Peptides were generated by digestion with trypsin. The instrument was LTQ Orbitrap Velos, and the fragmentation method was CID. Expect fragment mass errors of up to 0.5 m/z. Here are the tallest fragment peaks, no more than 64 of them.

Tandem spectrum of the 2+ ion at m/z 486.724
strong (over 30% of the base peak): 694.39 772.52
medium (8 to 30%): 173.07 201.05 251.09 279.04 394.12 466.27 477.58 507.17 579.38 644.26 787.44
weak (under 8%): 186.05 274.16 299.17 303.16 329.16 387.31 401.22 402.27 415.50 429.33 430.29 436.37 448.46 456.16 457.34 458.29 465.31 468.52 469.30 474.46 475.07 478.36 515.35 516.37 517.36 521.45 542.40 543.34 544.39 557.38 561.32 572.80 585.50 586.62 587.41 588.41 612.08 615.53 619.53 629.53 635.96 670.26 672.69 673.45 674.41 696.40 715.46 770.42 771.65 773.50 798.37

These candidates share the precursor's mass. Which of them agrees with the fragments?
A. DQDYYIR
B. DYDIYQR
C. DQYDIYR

B, namely DYDIYQR. Matched b and y ion counts: 2 for A, 10 for B and 2 for C.

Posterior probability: 99%
Peak labels:
  694.39 y5
  466.27 y3
  477.58 precursor-H2O++
  394.12 b3
  251.09 a2
  579.38 y4
  279.04 b2
  507.17 b4
  303.16 y2
  798.37 b6
  670.26 b5